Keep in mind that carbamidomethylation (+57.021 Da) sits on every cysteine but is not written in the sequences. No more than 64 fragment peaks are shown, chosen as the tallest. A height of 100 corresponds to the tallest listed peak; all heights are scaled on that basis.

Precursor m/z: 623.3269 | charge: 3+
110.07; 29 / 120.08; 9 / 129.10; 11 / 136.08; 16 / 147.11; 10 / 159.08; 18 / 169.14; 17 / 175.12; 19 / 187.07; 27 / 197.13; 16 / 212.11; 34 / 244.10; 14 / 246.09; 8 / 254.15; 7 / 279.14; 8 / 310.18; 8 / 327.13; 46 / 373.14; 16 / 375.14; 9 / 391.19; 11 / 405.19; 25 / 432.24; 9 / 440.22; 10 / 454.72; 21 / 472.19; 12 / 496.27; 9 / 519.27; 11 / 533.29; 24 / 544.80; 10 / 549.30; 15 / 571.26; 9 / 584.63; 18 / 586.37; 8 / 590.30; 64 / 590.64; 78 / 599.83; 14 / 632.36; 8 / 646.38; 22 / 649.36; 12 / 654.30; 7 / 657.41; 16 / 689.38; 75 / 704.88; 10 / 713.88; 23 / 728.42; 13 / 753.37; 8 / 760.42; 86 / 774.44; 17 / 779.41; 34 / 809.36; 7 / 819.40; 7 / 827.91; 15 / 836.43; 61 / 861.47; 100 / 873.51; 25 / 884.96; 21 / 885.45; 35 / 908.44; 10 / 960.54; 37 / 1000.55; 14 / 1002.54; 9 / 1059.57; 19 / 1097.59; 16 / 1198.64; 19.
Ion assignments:
y7: 861.47
y15+++ 13C: 590.64
y15+++: 590.30
y14++: 836.43
y8: 960.54
y15++ 13C: 885.45
int(PN): 212.11
y13++: 779.41
imm(H): 110.07
y4: 533.29
y12++: 713.88
y5: 646.38
b8++: 454.72
y15++: 884.96
y1: 175.12
y10: 1198.64
a2: 169.14
y6: 774.44
b2: 197.13
y9: 1097.59
y14-NH3++: 827.91
y9++: 549.30
y10++: 599.83
int(PNME): 472.19
y11++: 649.36
y12-H2O++: 704.88
b8: 908.44
b5: 571.26
y3: 432.24
int(NME): 375.14
b7-H2O: 753.37
int(NM): 246.09
Peptide: VPNMEVTHVSQLTWAR
Certainty: 0.99
Other candidates: none
PTMs: none
Error: +9.5 ppm
Share of listed intensity explained: 59%
Bond coverage: 14 of 15
Protein match: Poliovirus receptor (PVR, P15151)
Residues: 53-68
Taxon: Homo sapiens
Order not fixed by the main ion series: W14-A15

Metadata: This sample is of Homo sapiens origin. The data were collected using HCD fragmentation.